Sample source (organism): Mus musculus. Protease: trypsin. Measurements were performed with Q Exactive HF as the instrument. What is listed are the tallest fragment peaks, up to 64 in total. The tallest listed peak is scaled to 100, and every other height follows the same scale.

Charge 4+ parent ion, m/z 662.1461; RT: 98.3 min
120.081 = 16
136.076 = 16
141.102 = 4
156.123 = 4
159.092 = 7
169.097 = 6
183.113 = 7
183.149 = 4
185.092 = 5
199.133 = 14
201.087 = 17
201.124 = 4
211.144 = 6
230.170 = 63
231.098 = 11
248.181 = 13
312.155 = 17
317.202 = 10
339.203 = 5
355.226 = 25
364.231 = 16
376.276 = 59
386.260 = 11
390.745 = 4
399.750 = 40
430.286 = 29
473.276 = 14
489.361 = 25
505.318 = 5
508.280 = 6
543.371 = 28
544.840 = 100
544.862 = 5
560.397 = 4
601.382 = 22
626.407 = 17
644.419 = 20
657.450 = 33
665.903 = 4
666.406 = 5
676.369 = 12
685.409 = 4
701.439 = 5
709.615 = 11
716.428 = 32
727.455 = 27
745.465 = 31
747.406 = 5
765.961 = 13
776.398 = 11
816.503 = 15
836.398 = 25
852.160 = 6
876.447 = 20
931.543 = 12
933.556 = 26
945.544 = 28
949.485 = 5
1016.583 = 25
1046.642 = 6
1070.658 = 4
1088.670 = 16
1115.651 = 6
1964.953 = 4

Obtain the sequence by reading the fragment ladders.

The precursor ion (m/z 662.1461, charge 4+) has a neutral mass of 2644.555 Da.

y series (read from the C-terminus; start 19.018, water plus a proton):
y1 376.276: +357.258 = K(+229.16)
y2 505.318: +129.042 = E
y(n) 1088.670: +583.352 = residues not identified by this step
Last y ion to whole peptide (MH+): 1556.89 = residues not identified by this step

b ions read from the N-terminal end; the starting point is a proton (1.007):
b1 317.202: +316.195 = S with the terminal +229.16
b2 430.286: +113.084 = L/I
b3 543.371: +113.085 = L/I
b4 644.419: +101.048 = T
b5 745.465: +101.046 = T
b6 816.503: +71.038 = A
b7 945.544: +129.041 = E
b8 1016.583: +71.039 = A
b9 1115.651: +99.068 = V

b 1115.651 plus y 1088.670 differs from the neutral mass plus two protons by 442.25 = residues not identified by this step

Combined: (tmt)-SLLTTAEAV[442.25 Da][583.352 Da]EK(tmt). These steps give only the mass of each gap. L = Leu or Ile.

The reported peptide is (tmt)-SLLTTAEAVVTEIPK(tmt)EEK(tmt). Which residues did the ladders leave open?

Gap 442.25 -> VTEI (442.243)
Gap 583.352 -> PK(tmt)E (583.353)
The peptide's calculated mass is 2644.551 Da.

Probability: 0.99
Explained peaks:
ion	m/z
int VT-H2O	183.113
int IP-CO	183.149
int AE	201.087
int VT	201.124
int IP	211.144
cleaved tag	230.170
int TE	231.098
b1+	317.202
y1+	376.276
b2+	430.286
y2+	505.318
b3+	543.371
y5++	544.840
y6++	601.382
b4-H2O+	626.407
b4+	644.419
y7++	665.903
y7++ isotope	666.406
y8++	716.428
b5-H2O+	727.455
b5+	745.465
y9++	765.961
b6+	816.503
b7+	945.544
b8+	1016.583
y5-H2O+	1070.658
y5+	1088.670
b9+	1115.651